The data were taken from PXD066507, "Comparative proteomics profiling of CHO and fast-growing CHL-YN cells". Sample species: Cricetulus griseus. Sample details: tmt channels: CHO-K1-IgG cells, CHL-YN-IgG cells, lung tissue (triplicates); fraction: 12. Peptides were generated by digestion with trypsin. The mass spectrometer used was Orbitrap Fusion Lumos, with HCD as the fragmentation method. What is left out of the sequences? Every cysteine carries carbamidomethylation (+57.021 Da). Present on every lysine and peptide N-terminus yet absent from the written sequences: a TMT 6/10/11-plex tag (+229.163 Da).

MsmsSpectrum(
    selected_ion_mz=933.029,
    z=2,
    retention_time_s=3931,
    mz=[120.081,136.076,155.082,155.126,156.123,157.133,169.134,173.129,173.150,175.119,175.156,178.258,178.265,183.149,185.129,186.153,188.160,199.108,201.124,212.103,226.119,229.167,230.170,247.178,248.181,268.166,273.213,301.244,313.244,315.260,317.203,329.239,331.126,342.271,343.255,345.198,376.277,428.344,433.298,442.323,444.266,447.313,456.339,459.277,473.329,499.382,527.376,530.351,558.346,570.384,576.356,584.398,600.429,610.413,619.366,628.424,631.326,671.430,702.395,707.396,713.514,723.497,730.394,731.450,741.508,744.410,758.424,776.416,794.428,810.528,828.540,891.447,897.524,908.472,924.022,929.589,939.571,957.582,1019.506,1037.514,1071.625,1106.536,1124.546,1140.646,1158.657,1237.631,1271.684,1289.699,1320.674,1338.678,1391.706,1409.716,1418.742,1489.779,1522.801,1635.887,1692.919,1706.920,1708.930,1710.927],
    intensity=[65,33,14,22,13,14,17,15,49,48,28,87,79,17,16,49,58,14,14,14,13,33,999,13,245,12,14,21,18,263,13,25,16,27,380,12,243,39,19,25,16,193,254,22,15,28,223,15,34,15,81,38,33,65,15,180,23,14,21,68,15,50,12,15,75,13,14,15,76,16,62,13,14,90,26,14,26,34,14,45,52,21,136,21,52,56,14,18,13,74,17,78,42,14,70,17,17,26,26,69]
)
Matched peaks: 157.133 -> LA-CO internal, 173.129 -> LS-CO internal, 185.129 -> LA internal, 201.124 -> LS internal, 230.170 -> cleaved tag, 315.260 -> a1, 331.126 -> SEN internal, 343.255 -> b1, 376.277 -> y1, 428.344 -> a2, 447.313 -> y2, 456.339 -> b2, 499.382 -> a3, 527.376 -> b3, 558.346 -> y3-H2O, 576.356 -> y3, 600.429 -> a4, 610.413 -> b4-H2O, 628.424 -> b4, 707.396 -> y4, 713.514 -> a5, 723.497 -> b5-H2O, 741.508 -> b5, 776.416 -> y5-H2O, 794.428 -> y5, 810.528 -> b6-H2O, 828.540 -> b6, 891.447 -> y6-NH3, 908.472 -> y6, 924.022 -> precursor-H2O²⁺, 929.589 -> a7, 939.571 -> b7-H2O, 957.582 -> b7, 1019.506 -> y7-H2O, 1037.514 -> y7, 1071.625 -> b8, 1106.536 -> y8-H2O, 1124.546 -> y8, 1140.646 -> b9-H2O, 1158.657 -> b9, 1237.631 -> y9, 1271.684 -> b10-H2O, 1289.699 -> b10, 1320.674 -> y10-H2O, 1338.678 -> y10, 1391.706 -> y11-H2O, 1409.716 -> y11, 1418.742 -> b11, 1489.779 -> b12, 1522.801 -> y12
Call: ILATLSENSMEAK 99%
Modifications: only the fixed ones; Molecular formula: C75[13C]8H143N17[15N]2O26S; Theoretical neutral mass: 1864.0381 Da; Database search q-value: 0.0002